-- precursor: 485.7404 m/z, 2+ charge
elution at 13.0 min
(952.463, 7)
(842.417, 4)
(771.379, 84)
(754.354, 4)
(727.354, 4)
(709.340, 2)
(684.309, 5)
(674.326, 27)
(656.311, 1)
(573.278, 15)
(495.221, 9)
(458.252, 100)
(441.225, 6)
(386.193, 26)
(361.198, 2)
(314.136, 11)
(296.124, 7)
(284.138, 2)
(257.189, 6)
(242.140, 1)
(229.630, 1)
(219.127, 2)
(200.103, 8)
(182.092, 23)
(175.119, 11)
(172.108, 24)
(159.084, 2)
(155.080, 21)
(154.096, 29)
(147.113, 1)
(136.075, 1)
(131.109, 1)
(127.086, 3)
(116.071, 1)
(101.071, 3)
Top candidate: QAPTDPWR
Certainty: firm, 99%
Molecular formula: C43H63N13O13; Monoisotopic mass: 969.4668 Da; Backbone bonds with an ion: 7 of 7; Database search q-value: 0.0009; Measured neutral mass: 969.466 Da; Specificity: one end was not made by the enzyme
Identified fragments: 175.119: y(1), 361.198: y(2), 458.252: y(3), 573.278: y(4), 674.326: y(5), 771.379: y(6), 386.193: y(6) 2+, 842.417: y(7), 200.103: b(2), 441.225: y(3)-NH3, 656.311: y(5)-H2O, 754.354: y(6)-NH3, 182.092: b(2)-H2O, 495.221: b(5)-H2O, 101.071: a(1), 172.108: a(2), 284.138: PW internal, 296.124: PTD-H2O internal, 314.136: PTD internal

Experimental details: The digesting enzyme was trypsin.